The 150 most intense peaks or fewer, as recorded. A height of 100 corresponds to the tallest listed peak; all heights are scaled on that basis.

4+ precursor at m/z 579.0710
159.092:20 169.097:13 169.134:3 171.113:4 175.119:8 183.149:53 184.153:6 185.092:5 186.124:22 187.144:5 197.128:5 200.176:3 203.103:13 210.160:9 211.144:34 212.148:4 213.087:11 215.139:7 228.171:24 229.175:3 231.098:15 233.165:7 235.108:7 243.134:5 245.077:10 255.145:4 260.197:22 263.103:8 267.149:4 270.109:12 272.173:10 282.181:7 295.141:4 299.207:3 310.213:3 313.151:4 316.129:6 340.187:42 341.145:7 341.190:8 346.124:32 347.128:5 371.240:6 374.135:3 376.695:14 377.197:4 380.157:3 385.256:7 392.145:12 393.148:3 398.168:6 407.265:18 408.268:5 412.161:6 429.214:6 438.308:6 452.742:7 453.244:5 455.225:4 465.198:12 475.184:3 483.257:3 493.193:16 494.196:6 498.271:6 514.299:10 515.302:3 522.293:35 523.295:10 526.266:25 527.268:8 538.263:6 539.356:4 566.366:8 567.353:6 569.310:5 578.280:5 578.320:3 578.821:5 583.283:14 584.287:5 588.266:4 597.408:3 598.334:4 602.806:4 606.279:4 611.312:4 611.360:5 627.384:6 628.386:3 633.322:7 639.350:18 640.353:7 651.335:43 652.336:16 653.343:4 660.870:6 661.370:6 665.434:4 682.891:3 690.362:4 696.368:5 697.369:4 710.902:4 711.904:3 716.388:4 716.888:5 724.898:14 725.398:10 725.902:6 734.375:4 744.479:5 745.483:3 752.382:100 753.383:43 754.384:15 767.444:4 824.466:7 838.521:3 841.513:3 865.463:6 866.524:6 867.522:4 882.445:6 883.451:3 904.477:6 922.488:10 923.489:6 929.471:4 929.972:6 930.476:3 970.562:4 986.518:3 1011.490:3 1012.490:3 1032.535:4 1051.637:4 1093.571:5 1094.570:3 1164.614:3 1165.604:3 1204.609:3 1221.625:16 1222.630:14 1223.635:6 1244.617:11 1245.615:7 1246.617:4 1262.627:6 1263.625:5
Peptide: KVPLEWIK[Carbamidomethyl]PDGAGLTEDFIK
Estimated confidence: 0.75
Close rivals: something unlisted (0.25)
Observed mass: 2312.255 Da
Peak labels:
159.092: immonium W
169.134: VP-CO internal
171.113: GL internal
185.092: PD-CO internal
187.144: LT-CO internal
197.128: VP internal
200.176: a2
203.103: TE-CO internal
210.160: b2-H2O
211.144: b2-NH3
212.148: b2-NH3 M+1
213.087: PD internal
215.139: LT internal
228.171: b2
229.175: b2 M+1
231.098: TE internal
235.108: DF-CO internal
243.134: LE internal
245.077: ED internal
260.197: y2
263.103: DF internal
270.109: PDG internal
299.207: IK[Carbamidomethyl] internal
310.213: VPL internal
316.129: EW internal
340.187: PLE internal
341.145: PDGA internal
341.190: PLE internal M+1
346.124: TED internal
347.128: TED internal M+1
374.135: EDF-H2O internal
376.695: y6^2
377.197: y6^2 M+1
392.145: EDF internal
393.148: EDF internal M+1
398.168: PDGAG internal
407.265: y3
408.268: y3 M+1
429.214: LEW internal
438.308: b4
452.742: y8-H2O^2
453.244: y8-H2O^2 M+1
455.225: K[Carbamidomethyl]PDG internal
483.257: y13^3
493.193: TEDF internal
494.196: TEDF internal M+1
522.293: y4
523.295: y4 M+1
526.266: PLEW internal
527.268: PLEW internal M+1
539.356: a5
567.353: b5
633.322: y5-H2O
639.350: PLEWI internal
640.353: PLEWI internal M+1
651.335: y5
652.336: y5 M+1
653.343: y5 M+2
660.870: b11^2
661.370: b11^2 M+1
716.388: b13-NH3^2
716.888: b13-NH3^2 M+1
724.898: b13^2
725.398: b13^2 M+1
725.902: b13^2 M+2
734.375: y6-H2O
752.382: y6
753.383: y6 M+1
754.384: y6 M+2
824.466: PLEWIK[Carbamidomethyl] internal
865.463: y7
904.477: y8-H2O
922.488: y8
923.489: y8 M+1
929.471: y16-H2O^2
929.972: y16-NH3^2
930.476: y16-NH3^2 M+1
1032.535: y10-H2O
1051.637: b8
1244.617: y12-H2O
1245.615: y12-H2O M+1
1246.617: y12-H2O M+2
1262.627: y12
1263.625: y12 M+1

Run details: Sample conditions: organism: SEM1b microbial consortium (Ruminiclostridium thermocellum, Coprothermobacter proteolyticus, Methanothermobacter thermautotrophicus and others); material: cells from culture; medium: spruce cellulose medium; time: 23 h. Protein cleavage by trypsin. These are HCD spectra acquired on Q Exactive.